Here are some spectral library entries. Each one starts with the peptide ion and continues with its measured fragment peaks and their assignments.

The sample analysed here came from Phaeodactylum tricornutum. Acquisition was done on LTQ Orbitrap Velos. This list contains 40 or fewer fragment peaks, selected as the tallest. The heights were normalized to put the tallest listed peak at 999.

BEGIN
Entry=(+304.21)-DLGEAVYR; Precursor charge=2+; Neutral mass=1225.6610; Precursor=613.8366
|mz|Relative|Annotation|
|:-:|:-:|:-:|
|110.07|157||
|112.09|100|Imm-R-NH3|
|136.08|547|Imm-Y|
|141.09|108||
|143.10|74||
|145.10|82||
|147.11|84||
|157.10|109||
|158.09|237|y1-NH3|
|159.10|159||
|161.11|127||
|175.12|999|y1|
|187.07|156|GE internal|
|201.12|77||
|201.18|274||
|203.18|283||
|205.19|112||
|206.09|116||
|219.19|144||
|221.19|91||
|235.14|67||
|258.11|208|GEA internal|
|321.15|379|y2-NH3|
|338.18|126|y2|
|371.19|118|LGEA internal|
|415.18|91||
|420.23|536|b1|
|505.33|79|a2|
|508.29|312|y4|
|533.31|83|b2|
|590.34|171|b3|
|637.32|77|y5|
|694.35|199|y6|
|719.38|341|b4|
|790.42|234|b5|
|807.43|660|y7|
|889.50|78|b6|
|922.46|439||
|1080.56|83||
|1084.54|92||
END
Certainty: firm

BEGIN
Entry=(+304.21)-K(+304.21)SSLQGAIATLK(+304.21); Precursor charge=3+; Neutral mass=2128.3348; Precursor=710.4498
|mz|Relative|Annotation|
|:-:|:-:|:-:|
|201.18|280||
|219.19|328||
|221.19|88||
|223.20|167||
|305.22|74|intact tag|
|369.26|93|b1^2|
|451.32|364|y1|
|456.29|74|b3^2|
|498.83|136||
|512.83|118|b4^2|
|562.87|71||
|563.36|90||
|564.40|168|y2|
|576.86|307|b5^2|
|605.37|343|b6^2|
|626.40|71||
|626.89|252||
|640.39|92||
|640.89|999|b7^2|
|665.45|325|y3|
|683.94|75||
|697.43|464|b8^2|
|704.78|157|prec-NH3^3|
|732.95|280|b9^2|
|736.48|442|y4|
|774.47|256|b10-H2O^2|
|783.48|99|b10^2|
|849.57|210|y5|
|913.07|459||
|920.60|82|y6|
|977.63|206|y7|
|978.62|71|y7 M+1|
|982.60|70||
|994.12|165||
|1105.69|78|y8|
|1677.54|70||
|1816.49|91||
|1817.60|215||
|1956.87|72||
|1962.34|180||
END
Certainty: firm

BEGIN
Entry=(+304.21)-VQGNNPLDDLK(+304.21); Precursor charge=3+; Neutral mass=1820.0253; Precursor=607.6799
|mz|Relative|Annotation|
|:-:|:-:|:-:|
|161.11|62||
|162.09|248||
|183.15|65||
|192.12|195||
|201.18|110||
|219.19|167||
|305.21|70|intact tag|
|326.17|103|PLD internal|
|397.16|90||
|398.16|311||
|404.28|220|b1|
|409.22|430||
|411.16|141||
|440.28|192||
|441.20|112|PLDD internal|
|451.31|517|y1|
|457.75|114||
|493.79|63|y6-H2O^2|
|502.80|291|y6^2|
|505.78|67||
|532.34|204|b2|
|538.35|107||
|563.29|66||
|564.40|191|y2|
|589.27|143||
|589.36|56|b3|
|590.34|70||
|602.00|92|prec-NH3^3|
|679.43|277|y3|
|703.39|172|b4|
|776.44|78|y4-H2O|
|793.45|57||
|794.45|705|y4|
|800.41|109|b5-NH3|
|816.44|74||
|817.44|999|b5|
|832.47|113||
|907.54|91|y5|
|1004.59|161|y6|
|1257.63|130|b9|
END
Certainty: firm

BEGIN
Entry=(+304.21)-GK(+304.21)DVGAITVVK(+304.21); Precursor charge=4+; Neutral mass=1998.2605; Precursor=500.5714
|mz|Relative|Annotation|
|:-:|:-:|:-:|
|141.09|38||
|145.11|38||
|153.11|48||
|153.11|37||
|173.13|93|TV-CO internal|
|197.13|49||
|201.12|38|TV internal|
|201.18|143||
|219.19|186||
|221.19|66||
|223.20|68||
|275.70|64|y2^2|
|305.20|58||
|355.89|86||
|379.56|44||
|450.31|48||
|450.94|142||
|451.32|607|y1|
|454.78|51||
|455.28|288|b3^2|
|468.63|48||
|484.29|56||
|504.82|123|b4^2|
|532.82|78||
|533.33|477|b5^2|
|550.38|590|y2|
|554.85|194||
|568.35|152||
|568.84|999|b6^2|
|611.39|84||
|625.39|402|b7^2|
|649.45|105|y3|
|653.89|63||
|666.41|103||
|666.91|696|b8-H2O^2|
|675.91|206|b8^2|
|716.44|45|b9-H2O^2|
|750.50|81|y4|
|1817.59|46||
|1962.45|55||
END
Certainty: firm

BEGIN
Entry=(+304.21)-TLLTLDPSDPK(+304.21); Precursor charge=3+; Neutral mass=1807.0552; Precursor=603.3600
|mz|Relative|Annotation|
|:-:|:-:|:-:|
|157.10|44|PS-CO internal|
|185.09|107|PS internal|
|201.18|88||
|215.14|46|LT internal|
|219.19|79||
|274.69|322|y2^2|
|282.11|106|DPS-H2O internal|
|300.12|240|DPS internal|
|330.17|149|TLD internal|
|332.20|59|y3^2|
|358.23|134||
|367.24|107||
|397.16|112||
|406.26|97|b1|
|409.16|50||
|414.78|49||
|415.15|68|DPSD internal|
|424.24|549|y5^2|
|443.25|55|LTLD internal|
|451.31|243|y1|
|481.76|85|y6^2|
|519.34|200|b2|
|547.37|56||
|548.37|999|y2|
|569.98|51||
|632.43|364|b3|
|663.40|121|y3|
|679.36|95||
|715.46|220|b4-H2O|
|733.47|228|b4|
|735.90|58||
|750.43|131|y4|
|760.41|51||
|828.54|57|b5-H2O|
|846.56|119|b5|
|847.48|386|y5|
|960.58|67||
|961.58|672|b6|
|1260.69|77|b9|
|1817.64|78||
END
Certainty: firm

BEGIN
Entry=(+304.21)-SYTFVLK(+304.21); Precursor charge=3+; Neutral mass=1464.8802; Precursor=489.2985
|mz|Relative|Annotation|
|:-:|:-:|:-:|
|110.07|71||
|129.10|80||
|136.08|201|Imm-Y|
|143.10|56||
|145.11|62||
|153.11|72||
|153.11|67||
|157.10|137||
|161.11|59||
|201.18|226||
|203.18|104||
|205.19|56||
|219.15|94||
|219.19|243||
|221.19|114||
|223.20|75||
|282.70|77|y2^2|
|305.20|53||
|319.67|156||
|368.12|64||
|374.23|54||
|376.24|55||
|379.21|65||
|392.24|130|b1|
|400.98|53||
|451.32|898|y1|
|527.31|64|a2|
|537.29|58|b2-H2O|
|555.30|246|b2|
|564.40|999|y2|
|612.33|107||
|628.36|52|a3|
|638.34|608|b3-H2O|
|656.35|603|b3|
|663.47|194|y3|
|759.39|66||
|775.43|210|a4|
|785.41|194|b4-H2O|
|803.42|726|b4|
|902.49|277|b5|
END
Certainty: firm